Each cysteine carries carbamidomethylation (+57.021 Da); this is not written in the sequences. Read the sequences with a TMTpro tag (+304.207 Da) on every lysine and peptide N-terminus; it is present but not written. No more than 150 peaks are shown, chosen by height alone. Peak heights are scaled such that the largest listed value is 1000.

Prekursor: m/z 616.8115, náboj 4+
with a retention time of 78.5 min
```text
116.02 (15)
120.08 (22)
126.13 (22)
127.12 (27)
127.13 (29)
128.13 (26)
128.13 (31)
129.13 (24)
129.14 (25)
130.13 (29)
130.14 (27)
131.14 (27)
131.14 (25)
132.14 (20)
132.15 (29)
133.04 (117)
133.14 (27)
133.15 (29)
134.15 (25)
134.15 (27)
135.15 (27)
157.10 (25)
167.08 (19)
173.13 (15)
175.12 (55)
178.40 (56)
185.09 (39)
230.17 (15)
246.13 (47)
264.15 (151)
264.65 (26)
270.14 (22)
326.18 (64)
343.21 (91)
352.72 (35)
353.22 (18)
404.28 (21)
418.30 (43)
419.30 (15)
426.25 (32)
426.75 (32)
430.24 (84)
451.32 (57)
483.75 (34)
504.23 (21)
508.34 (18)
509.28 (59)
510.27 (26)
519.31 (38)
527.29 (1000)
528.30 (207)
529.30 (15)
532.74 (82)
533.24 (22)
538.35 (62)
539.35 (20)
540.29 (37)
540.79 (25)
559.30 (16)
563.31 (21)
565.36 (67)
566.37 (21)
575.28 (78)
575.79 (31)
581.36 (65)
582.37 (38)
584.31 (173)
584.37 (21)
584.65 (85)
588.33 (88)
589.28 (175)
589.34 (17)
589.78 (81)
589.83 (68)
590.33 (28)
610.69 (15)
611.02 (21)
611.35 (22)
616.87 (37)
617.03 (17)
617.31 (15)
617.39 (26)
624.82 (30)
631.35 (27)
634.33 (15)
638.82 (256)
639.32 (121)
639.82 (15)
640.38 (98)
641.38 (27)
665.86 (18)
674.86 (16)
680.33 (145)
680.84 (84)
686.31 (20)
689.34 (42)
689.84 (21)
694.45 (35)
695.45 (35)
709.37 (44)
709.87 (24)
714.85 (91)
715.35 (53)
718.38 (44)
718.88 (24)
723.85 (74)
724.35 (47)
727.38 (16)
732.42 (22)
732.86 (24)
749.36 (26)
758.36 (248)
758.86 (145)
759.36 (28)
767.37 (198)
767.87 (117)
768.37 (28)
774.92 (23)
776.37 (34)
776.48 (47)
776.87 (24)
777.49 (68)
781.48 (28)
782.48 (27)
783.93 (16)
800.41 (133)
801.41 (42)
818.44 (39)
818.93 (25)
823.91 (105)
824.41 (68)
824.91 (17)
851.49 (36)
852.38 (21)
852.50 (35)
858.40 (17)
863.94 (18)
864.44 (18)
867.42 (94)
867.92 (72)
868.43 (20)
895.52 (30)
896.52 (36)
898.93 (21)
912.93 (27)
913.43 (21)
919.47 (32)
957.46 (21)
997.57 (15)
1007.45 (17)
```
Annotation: 175.12 (y1), 343.21 (y3), 430.24 (y4), 527.29 (y5), 264.15 (y5^2), 640.38 (y6), 800.41 (y7), 404.28 (b1), 519.31 (b2), 686.31 (b3), 1007.45 (b6), 504.23 (b6^2), 532.74 (b7^2), 589.28 (b8^2), 638.82 (b9^2), 689.34 (b10^2), 732.86 (b11^2), 776.37 (b12^2), 912.93 (b14^2), 326.18 (y3-NH3), 509.28 (y5-H2O), 510.27 (y5-NH3), 588.33 (b3-H3PO4), 852.38 (b5-H2O), 483.75 (b7-H3PO4^2), 540.29 (b8-H3PO4^2), 589.83 (b9-H3PO4^2), 680.33 (b10-H2O^2), 723.85 (b11-H2O^2), 727.38 (b12-H3PO4^2), 767.37 (b12-H2O^2), 783.93 (b13-H3PO4^2), 823.91 (b13-H2O^2), 863.94 (b14-H3PO4^2), 157.10 (PS-CO internal), 167.08 (PS-H2O internal), 185.09 (PS internal), 133.04 (immonium C(cam)), 126.13 (reporter), 127.12 (reporter), 127.13 (reporter), 128.13 (reporter), 128.13 (reporter), 129.13 (reporter), 129.14 (reporter), 130.13 (reporter), 130.14 (reporter), 131.14 (reporter), 131.14 (reporter), 132.14 (reporter), 132.15 (reporter), 133.14 (reporter), 133.15 (reporter), 134.15 (reporter), 134.15 (reporter), 135.15 (reporter), 264.65 (y5^2 iso1), 528.30 (y5 iso1), 529.30 (y5 iso2), 533.24 (b7^2 iso1), 540.79 (b8-H3PO4^2 iso1), 589.34 (b3-H3PO4 iso1), 589.78 (b8^2 iso1), 590.33 (b9-H3PO4^2 iso1), 639.32 (b9^2 iso1), 639.82 (b9^2 iso2), 641.38 (y6 iso1), 680.84 (b10-H2O^2 iso1), 689.84 (b10^2 iso1), 724.35 (b11-H2O^2 iso1), 767.87 (b12-H2O^2 iso1), 768.37 (b12-H2O^2 iso2), 776.87 (b12^2 iso1), 801.41 (y7 iso1), 824.41 (b13-H2O^2 iso1), 824.91 (b13-H2O^2 iso2), 864.44 (b14-H3PO4^2 iso1), 913.43 (b14^2 iso1)
Top candidate: VDS[+79.9663]PSHGLVTSSLCIPSPAR
Conf.: 99%
Formula: C96[13C]7H172N27[15N]2O36PS | Calculated monoisotopic mass: 2463.2154 Da | Explained intensity: 64% | Bonds covered: 16 of 19 | Protein's organism: Homo sapiens | Precursor neutral mass: 2463.217 Da

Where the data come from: Sample from Homo sapiens. Enzyme: trypsin. Peptides were fragmented with HCD and the spectra were recorded on Orbitrap Fusion Lumos.